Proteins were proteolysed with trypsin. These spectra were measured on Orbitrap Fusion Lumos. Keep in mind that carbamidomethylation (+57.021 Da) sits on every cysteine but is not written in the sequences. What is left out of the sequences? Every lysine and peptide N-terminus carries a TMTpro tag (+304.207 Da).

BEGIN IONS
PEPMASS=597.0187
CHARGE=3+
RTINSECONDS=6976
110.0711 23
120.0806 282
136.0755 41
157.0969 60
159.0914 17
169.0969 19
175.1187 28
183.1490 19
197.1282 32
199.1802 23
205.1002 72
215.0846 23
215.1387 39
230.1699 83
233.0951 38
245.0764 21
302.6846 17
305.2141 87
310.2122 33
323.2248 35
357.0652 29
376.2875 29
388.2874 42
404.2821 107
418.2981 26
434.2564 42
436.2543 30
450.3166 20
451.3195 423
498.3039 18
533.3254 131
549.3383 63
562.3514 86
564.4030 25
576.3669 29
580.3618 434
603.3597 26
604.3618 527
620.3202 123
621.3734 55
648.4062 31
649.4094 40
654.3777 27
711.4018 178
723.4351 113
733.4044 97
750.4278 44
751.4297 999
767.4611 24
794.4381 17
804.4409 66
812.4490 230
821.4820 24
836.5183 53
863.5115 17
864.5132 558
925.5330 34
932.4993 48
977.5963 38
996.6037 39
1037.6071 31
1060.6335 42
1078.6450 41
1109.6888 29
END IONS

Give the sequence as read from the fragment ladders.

The precursor's neutral mass is 1788.034 Da, given m/z 597.0187 and charge 3+.

Reading from the C-terminal end, the y series starts at water plus a proton (19.018):
y1 451.3195: +432.3017 = K(+304.21)
y2 580.3618: +129.0423 = E
y3 711.4018: +131.0400 = M
y4 812.4490: +101.0472 = T
y5 925.5330: +113.0840 = L/I
Last y ion to MH+: 863.51 = unidentified residues

b ladder, starting at 1.007 for a proton, read from the N-terminus:
b1 404.2821: +403.2748 = V with the terminal +304.21
b2 533.3254: +129.0433 = E
b3 604.3618: +71.0364 = A
b4 751.4297: +147.0679 = F
b5 864.5132: +113.0835 = L/I
b6 977.5963: +113.0831 = L/I
b7 1078.6450: +101.0487 = T
Spacing between the final b ion and MH+ minus water: 692.39 = unidentified residues

Sequence matched: VEAFLITMEK (theoretical mass 1788.035 Da). The ladders do not distinguish L from I.

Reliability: 99%
Peak assignments: 120.0806 -> immonium F | 197.1282 -> internal IT-H2O | 205.1002 -> internal TM-CO | 215.0846 -> internal TM-H2O | 215.1387 -> internal IT | 233.0951 -> internal TM | 305.2141 -> whole tag | 376.2875 -> a1 | 404.2821 -> b1 | 451.3195 -> y1 | 533.3254 -> b2 | 562.3514 -> y2-H2O | 576.3669 -> a3 | 580.3618 -> y2 | 604.3618 -> b3 | 711.4018 -> y3 | 723.4351 -> a4 | 751.4297 -> b4 | 794.4381 -> y4-H2O | 812.4490 -> y4 | 836.5183 -> a5 | 864.5132 -> b5 | 925.5330 -> y5 | 977.5963 -> b6 | 1060.6335 -> b7-H2O | 1078.6450 -> b7